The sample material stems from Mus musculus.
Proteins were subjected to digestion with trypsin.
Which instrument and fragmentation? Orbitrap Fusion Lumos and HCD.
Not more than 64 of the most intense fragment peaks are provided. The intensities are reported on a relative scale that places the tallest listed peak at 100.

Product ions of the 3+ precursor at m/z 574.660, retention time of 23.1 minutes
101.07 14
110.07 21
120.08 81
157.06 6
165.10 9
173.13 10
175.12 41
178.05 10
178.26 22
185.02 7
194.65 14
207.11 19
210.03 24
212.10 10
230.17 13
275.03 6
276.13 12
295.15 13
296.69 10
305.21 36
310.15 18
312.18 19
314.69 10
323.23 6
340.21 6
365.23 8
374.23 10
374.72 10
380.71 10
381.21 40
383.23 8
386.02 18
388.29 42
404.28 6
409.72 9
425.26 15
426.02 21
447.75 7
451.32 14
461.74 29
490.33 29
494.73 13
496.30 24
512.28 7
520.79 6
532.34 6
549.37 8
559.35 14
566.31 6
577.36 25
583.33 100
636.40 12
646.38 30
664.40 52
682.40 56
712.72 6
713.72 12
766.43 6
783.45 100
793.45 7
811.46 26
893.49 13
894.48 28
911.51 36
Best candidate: K(tmtpro)GSSFQTVSALHR
How sure: 90%
Next best: (tmtpro)-KGSSFQTVSALHR (5%)
These differ only in where the modification sits.
Mods: a TMTpro tag on K1
Chemical formula: C69[13C]7H125N21[15N]2O22
Calculated mass: 1720.9545 Da
Cleavages seen: 11 of 12
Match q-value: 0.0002
Order taken from the database: K1-G2
Fragment ions under the best match:
* 175.12 = y1
* 312.18 = y2
* 425.26 = y3
* 496.30 = y4
* 583.33 = y5
* 682.40 = y6
* 783.45 = y7
* 911.51 = y8
* 490.33 = b2
* 577.36 = b3
* 664.40 = b4
* 811.46 = b5
* 520.79 = b7(2+)
* 295.15 = y2-17
* 566.31 = y5-17
* 766.43 = y7-17
* 893.49 = y8-18
* 894.48 = y8-17
* 559.35 = b3-18
* 646.38 = b4-18
* 793.45 = b5-18
* 512.28 = b7-17(2+)
* 549.37 = a3
* 636.40 = a4
* 276.13 = internal-FQ
* 101.07 = Imm-Q
* 110.07 = Imm-H
* 120.08 = Imm-F
* 305.21 = cleaved tag